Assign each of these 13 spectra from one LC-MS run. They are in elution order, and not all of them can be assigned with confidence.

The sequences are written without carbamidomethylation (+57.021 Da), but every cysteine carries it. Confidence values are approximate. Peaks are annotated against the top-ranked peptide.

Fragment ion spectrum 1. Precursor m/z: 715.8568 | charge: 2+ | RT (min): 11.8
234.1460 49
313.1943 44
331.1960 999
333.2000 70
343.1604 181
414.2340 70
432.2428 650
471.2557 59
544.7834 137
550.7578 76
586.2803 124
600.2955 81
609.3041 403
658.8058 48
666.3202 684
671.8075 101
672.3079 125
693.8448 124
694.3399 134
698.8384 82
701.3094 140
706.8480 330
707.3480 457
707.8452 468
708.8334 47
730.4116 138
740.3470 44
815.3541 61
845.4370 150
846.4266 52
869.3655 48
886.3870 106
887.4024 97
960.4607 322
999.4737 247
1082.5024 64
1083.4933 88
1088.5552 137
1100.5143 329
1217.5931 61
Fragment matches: y3 331.1960, y12^2+ 666.3202, y4 432.2428, parent-NH3^2+ M+1 707.8452, parent-NH3^2+ 707.3480, y11^2+ 609.3041, parent-H2O^2+ 706.8480, b10 1100.5143, y9 960.4607, b9 999.4737, b3 343.1604, y8 845.4370, b6 701.3094, y7 730.4116, y10^2+ 544.7834, y10 1088.5552, b5 586.2803, b8 886.3870, b10-NH3 1083.4933, y11-H2O^2+ 600.2955, b10^2+ 550.7578, y4-H2O 414.2340, b10-H2O 1082.5024, y11 1217.5931, b7 815.3541, b4 471.2557, y2 234.1460, b8-NH3 869.3655
Putative IDs: {"VNEKDDNAITPSK": "very strong"}
Modified residues: none
Formula: C59H99N17O24
Calculated monoisotopic mass: 1429.7049 Da
Intensity explained: 87%
Cleavages seen: 11 of 12
Measured neutral mass: 1429.699 Da

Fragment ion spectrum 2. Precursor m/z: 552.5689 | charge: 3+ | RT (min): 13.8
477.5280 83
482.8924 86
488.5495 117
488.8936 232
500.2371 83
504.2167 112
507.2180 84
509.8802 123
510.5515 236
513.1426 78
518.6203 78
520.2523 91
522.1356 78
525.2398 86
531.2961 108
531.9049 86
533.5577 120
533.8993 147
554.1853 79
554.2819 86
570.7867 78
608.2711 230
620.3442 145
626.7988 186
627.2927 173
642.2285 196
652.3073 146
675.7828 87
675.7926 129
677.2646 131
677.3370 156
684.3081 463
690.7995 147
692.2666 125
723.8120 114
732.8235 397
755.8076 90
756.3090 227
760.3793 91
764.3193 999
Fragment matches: y12^2+ 764.3193, y11^2+ 684.3081, y10^2+ 626.7988, y5 677.3370, y11-CH4SO^2+ 652.3073, y11-NH3^2+ 675.7926, y6-CH4SO 760.3793, y12-NH3^2+ 755.8076
Putative IDs: {"GACDDKGQM[+15.9949]YMHVK": "moderate", "GACDDKGQMYM[+15.9949]HVK": "very weak"}
Measured neutral mass: 1654.685 Da

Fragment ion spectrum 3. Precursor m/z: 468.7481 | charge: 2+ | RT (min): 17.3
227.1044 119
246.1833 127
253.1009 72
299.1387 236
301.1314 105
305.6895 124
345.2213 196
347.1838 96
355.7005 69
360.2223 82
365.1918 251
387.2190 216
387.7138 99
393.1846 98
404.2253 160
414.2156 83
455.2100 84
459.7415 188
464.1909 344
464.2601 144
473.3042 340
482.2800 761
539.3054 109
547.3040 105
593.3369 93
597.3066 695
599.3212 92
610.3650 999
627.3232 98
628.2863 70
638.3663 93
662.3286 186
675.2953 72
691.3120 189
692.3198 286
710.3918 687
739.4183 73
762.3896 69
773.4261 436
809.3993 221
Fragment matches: y5 610.3650, y6 773.4261, b3 464.1909, y4 473.3042, int HLN 365.1918, a2 299.1387, y6^2+ 387.2190, b5 691.3120, parent-H2O^2+ 459.7415, int HLNV 464.2601, y2 246.1833, y5^2+ 305.6895, y5-NH3 593.3369, y3 360.2223
Putative IDs: {"YYHLNVK": "very strong"}
Modified residues: none
Formula: C45H65N11O11
Calculated monoisotopic mass: 935.4865 Da
Intensity explained: 44%
Cleavages seen: 5 of 6
Measured neutral mass: 935.482 Da
Probable second peptide in the scan: KFDVSDVK, charge 2, m/z 469.25; its peaks: y5 547.3040, y6 662.3286, b6 692.3198, y7 809.3993

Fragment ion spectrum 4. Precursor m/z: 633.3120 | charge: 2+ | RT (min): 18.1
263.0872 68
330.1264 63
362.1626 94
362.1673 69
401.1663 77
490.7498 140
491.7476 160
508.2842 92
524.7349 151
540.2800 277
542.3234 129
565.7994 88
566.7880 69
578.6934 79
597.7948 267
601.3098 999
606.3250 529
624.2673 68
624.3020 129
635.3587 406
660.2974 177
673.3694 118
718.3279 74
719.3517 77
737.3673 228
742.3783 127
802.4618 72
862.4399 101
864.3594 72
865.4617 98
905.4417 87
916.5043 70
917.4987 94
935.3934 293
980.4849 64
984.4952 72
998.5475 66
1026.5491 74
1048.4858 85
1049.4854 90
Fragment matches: parent-CH4SO^2+ 601.3098, y6 606.3250, b9 935.3934, y10^2+ 540.2800, y11^2+ 597.7948, y7 737.3673, b6 660.2974, b10^2+ 524.7349, y9^2+ 490.7498, parent-H2O^2+ 624.3020, y7-CH4SO 673.3694, y8 865.4617, y10-CH4SO^2+ 508.2842, b10 M+1 1049.4854, y11-CH4SO^2+ 565.7994, b10 1048.4858, b4 401.1663, b8 864.3594, y9 980.4849, int DVD 330.1264
Putative IDs: {"ADVDKMGM[+15.9949]ALAK": "very strong"}
Modified residues: oxidation on M8
Formula: C52H92N14O18S2
Calculated monoisotopic mass: 1264.6155 Da
Intensity explained: 66%
Cleavages seen: 9 of 11
Measured neutral mass: 1264.609 Da

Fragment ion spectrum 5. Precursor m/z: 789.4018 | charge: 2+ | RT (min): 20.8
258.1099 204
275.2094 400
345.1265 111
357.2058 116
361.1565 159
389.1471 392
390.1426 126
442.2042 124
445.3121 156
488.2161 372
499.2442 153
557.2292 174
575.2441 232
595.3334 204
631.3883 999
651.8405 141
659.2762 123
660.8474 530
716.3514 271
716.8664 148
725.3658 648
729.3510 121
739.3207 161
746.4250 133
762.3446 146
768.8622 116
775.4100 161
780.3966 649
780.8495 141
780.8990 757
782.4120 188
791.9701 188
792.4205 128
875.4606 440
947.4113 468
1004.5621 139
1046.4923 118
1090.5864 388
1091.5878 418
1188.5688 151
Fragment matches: y5 631.3883, parent-NH3^2+ 780.8990, parent-H2O^2+ 780.3966, y12^2+ 725.3658, y11^2+ 660.8474, b9 947.4113, y7 875.4606, y9 M+1 1091.5878, y2 275.2094, b4 389.1471, y9 1090.5864, b5 488.2161, b13^2+ 716.3514, b6 575.2441, b3 258.1099, y10^2+ 595.3334, b6-H2O 557.2292, y4 445.3121, y12-NH3^2+ 716.8664, y11-H2O^2+ 651.8405, y6 746.4250
Putative IDs: {"GAEMVSKEDWGLKK": "very strong"}
Modified residues: none
Formula: C69H112N18O22S
Calculated monoisotopic mass: 1576.7919 Da
Intensity explained: 75%
Cleavages seen: 11 of 13
Measured neutral mass: 1576.789 Da

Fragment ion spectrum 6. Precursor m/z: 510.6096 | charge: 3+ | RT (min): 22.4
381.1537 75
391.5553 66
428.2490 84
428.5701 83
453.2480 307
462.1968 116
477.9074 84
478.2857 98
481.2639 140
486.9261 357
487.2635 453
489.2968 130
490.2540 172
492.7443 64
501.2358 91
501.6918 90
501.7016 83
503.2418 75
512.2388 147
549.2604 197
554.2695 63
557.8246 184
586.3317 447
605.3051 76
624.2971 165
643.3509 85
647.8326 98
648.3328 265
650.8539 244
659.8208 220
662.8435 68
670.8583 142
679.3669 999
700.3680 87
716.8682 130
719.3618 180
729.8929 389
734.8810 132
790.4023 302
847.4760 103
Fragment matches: y12^2+ 679.3669, y13^3+ M+1 487.2635, y10^2+ 586.3317, y13^2+ 729.8929, y13^3+ 486.9261, y12^3+ 453.2480, y11^2+ 650.8539, y9^2+ 557.8246, y12-NH3^2+ 670.8583, y8^2+ 489.2968, y7-NH3 847.4760, y3 478.2857
Putative IDs: {"ATGEGHISSIVFRR": "very strong"}
Modified residues: none
Formula: C66H108N22O20
Calculated monoisotopic mass: 1528.8110 Da
Intensity explained: 53%
Cleavages seen: 7 of 13
Measured neutral mass: 1528.807 Da

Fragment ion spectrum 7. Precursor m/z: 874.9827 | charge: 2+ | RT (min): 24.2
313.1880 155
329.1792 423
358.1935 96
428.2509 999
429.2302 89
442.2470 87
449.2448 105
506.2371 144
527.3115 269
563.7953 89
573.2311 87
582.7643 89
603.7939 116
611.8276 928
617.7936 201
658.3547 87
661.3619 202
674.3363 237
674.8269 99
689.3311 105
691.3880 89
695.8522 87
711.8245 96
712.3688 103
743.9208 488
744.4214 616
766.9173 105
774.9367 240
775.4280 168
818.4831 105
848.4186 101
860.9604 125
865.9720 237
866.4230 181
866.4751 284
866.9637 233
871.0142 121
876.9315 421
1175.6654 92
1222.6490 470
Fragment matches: b4 428.2509, y10^2+ 611.8276, y10 1222.6490, b3 329.1792, parent-NH3^2+ 866.4751, b5 527.3115, y13^2+ 774.9367, parent-H2O^2+ 865.9720, y11^2+ 661.3619, y7-H2O^2+ 429.2302
Putative IDs: {"TVQVVPHITNEIKDR": "strong"}
Modified residues: none
Formula: C76H129N23O24
Calculated monoisotopic mass: 1747.9581 Da
Intensity explained: 46%
Cleavages seen: 4 of 14
Measured neutral mass: 1747.951 Da

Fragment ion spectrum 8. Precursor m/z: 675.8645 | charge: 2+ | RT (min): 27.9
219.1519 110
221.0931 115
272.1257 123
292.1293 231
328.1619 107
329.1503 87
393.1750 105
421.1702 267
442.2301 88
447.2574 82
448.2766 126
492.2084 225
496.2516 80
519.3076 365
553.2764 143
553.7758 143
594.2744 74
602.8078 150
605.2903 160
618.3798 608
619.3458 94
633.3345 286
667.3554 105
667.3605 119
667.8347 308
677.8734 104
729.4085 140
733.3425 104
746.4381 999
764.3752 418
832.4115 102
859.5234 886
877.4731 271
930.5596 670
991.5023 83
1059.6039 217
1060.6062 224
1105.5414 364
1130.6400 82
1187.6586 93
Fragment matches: y7 746.4381, y8 859.5234, y9 930.5596, y6 618.3798, y5 519.3076, b11 1105.5414, b4 421.1702, b3 292.1293, b5 492.2084, y10 M+1 1060.6062, y10 1059.6039, b6 605.2903, y7-NH3 729.4085, y4 448.2766, int AEA 272.1257, b2 221.0931, a4 393.1750, parent-NH3^2+ 667.3554, b7 733.3425, b8 832.4115, y12 1187.6586, int EALQ 442.2301, y11 1130.6400
Putative IDs: {"YGAEALQVATTVK": "very strong"}
Modified residues: none
Formula: C60H99N15O20
Calculated monoisotopic mass: 1349.7191 Da
Intensity explained: 71%
Cleavages seen: 10 of 12
Measured neutral mass: 1349.714 Da
Probable second peptide in the scan: FVNNLMWDGKK, charge 2, m/z 676.34; its peaks: y4 447.2574, y5 633.3345, y6 764.3752, y8 991.5023

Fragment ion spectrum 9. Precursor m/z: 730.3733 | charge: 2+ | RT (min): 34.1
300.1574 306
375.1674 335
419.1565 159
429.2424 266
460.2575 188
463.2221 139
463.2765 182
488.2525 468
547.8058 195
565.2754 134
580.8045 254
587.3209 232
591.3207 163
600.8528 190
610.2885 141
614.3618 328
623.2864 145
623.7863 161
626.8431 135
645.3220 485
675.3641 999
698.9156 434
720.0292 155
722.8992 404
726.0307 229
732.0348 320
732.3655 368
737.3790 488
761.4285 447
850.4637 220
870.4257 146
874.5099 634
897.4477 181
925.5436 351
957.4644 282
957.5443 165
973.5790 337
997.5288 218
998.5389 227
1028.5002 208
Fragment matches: y6 737.3790, y10^2+ 645.3220, b3 300.1574, y9^2+ 580.8045, y8 M+1 998.5389, y7 850.4637, y8 997.5288, b5 610.2885, b4 463.2221
Putative IDs: {"AVEYFIKDAFEK": "strong"}
Modified residues: none
Formula: C70H102N14O20
Calculated monoisotopic mass: 1458.7395 Da
Intensity explained: 22%
Cleavages seen: 5 of 11
Measured neutral mass: 1458.732 Da
Probable second peptide in the scan: M[+15.9949]INIVLFGKPGAGK, charge 2, m/z 730.92; its peaks: b3 375.1674, y5 429.2424, b4 488.2525, b5 587.3209, y7 614.3618, y8 761.4285, y9 874.5099, y10 973.5790

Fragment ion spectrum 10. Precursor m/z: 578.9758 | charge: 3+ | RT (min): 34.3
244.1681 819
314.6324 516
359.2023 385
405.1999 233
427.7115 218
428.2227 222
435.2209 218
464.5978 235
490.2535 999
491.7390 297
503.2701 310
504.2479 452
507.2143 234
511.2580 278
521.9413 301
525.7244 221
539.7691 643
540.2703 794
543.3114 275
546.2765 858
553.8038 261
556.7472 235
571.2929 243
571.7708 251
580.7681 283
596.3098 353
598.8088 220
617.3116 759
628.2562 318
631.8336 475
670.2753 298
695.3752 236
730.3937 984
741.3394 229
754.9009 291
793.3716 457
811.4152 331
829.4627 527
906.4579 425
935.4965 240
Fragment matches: y6 730.3937, y4 546.2765, y5 617.3116, y7 829.4627, b7 793.3716, b8 906.4579, y14^2+ 811.4152, b9^2+ 503.2701, y12^3+ 464.5978, int TGYI 435.2209
Putative IDs: {"IDDKTGYIVLAHFSR": "strong"}
Modified residues: none
Formula: C79H123N21O23
Calculated monoisotopic mass: 1733.9101 Da
Intensity explained: 32%
Cleavages seen: 7 of 14
Measured neutral mass: 1733.906 Da

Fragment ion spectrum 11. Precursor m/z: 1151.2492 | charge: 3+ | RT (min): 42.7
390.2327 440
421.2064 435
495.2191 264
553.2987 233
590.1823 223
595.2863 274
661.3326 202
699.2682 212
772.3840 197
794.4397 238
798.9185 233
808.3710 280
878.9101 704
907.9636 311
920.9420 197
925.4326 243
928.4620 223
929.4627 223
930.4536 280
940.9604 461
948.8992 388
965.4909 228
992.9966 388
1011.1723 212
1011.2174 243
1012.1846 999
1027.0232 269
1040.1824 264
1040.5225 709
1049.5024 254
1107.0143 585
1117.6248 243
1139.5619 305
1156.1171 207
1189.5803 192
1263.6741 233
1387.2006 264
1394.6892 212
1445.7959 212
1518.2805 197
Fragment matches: b18-H2O^2+ 1040.5225, b15^2+ 878.9101, b19^2+ 1107.0143, y3 390.2327, b4 421.2064, int SPYF 495.2191, y26^3+ 1040.1824, b18^2+ 1049.5024, y4 553.2987, y13^2+ 798.9185, b16^2+ 928.4620
Putative IDs: {"GYLSPYFVTNPEKMEVELDSPYILLYDKK": "strong"}
Modified residues: none
Formula: C162H243N33O48S
Calculated monoisotopic mass: 3450.7309 Da
Intensity explained: 35%
Cleavages seen: 8 of 28
Measured neutral mass: 3450.726 Da

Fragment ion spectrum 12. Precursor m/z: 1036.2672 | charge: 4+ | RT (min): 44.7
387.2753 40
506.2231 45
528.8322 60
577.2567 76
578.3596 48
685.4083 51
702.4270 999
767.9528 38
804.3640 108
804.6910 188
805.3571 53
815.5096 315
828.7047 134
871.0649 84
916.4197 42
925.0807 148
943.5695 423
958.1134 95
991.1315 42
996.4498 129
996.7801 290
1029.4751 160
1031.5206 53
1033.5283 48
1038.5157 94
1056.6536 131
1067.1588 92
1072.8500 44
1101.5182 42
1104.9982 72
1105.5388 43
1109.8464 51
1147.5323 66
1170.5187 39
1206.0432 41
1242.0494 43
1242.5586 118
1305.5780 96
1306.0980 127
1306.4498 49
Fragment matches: y6 702.4270, y8 943.5695, y7 815.5096, b27^3+ M+1 996.7801, b22^3+ M+1 804.6910, b28^3+ 1029.4751, b25^3+ 925.0807, y9 1056.6536, b27^3+ 996.4498, b22^3+ 804.3640, b24^2+ 1305.5780, b26^3+ 958.1134, b29^3+ 1067.1588, b20^2+ 1104.9982, b31^3+ 1147.5323, y9^2+ 528.8322, y12^2+ 685.4083, b30^3+ 1109.8464, y10^2+ 578.3596, int QYVD 506.2231, b22^2+ 1206.0432, y3 387.2753, b21^2+ 1170.5187
Putative IDs: {"VSETFHVPTVTDIHTNEDADMAAQYVDVLQIPAFLVR": "strong"}
Modified residues: none
Formula: C185H285N47O59S
Calculated monoisotopic mass: 4141.0466 Da
Intensity explained: 77%
Cleavages seen: 12 of 36
Measured neutral mass: 4141.040 Da

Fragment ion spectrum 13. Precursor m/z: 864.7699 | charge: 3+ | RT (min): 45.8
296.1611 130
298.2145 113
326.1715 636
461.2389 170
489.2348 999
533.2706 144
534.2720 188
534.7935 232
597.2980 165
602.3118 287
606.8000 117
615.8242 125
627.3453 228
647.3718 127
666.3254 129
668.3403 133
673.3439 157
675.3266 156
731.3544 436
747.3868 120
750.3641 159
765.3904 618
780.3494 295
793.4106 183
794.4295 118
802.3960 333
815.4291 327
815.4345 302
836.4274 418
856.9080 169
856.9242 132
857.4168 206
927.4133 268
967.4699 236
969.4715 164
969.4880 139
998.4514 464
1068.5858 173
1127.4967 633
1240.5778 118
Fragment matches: y6 765.3904, y7 836.4274, y8 967.4699, b7 793.4106, b5 533.2706, y5 668.3403
Putative IDs: {"GYQALFLQGGASTAFLMAPYNLMK": "strong"}
Modified residues: none
Formula: C120H182N28O32S2
Calculated monoisotopic mass: 2591.2916 Da
Intensity explained: 17%
Cleavages seen: 6 of 23
Measured neutral mass: 2591.288 Da

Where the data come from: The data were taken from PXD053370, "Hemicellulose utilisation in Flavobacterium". Source organism: Flavobacterium sp. F52. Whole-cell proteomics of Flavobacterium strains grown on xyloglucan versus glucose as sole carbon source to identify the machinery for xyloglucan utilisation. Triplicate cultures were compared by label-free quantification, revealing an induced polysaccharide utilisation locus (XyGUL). Cleavage enzyme: trypsin. Which instrument? Orbitrap Fusion.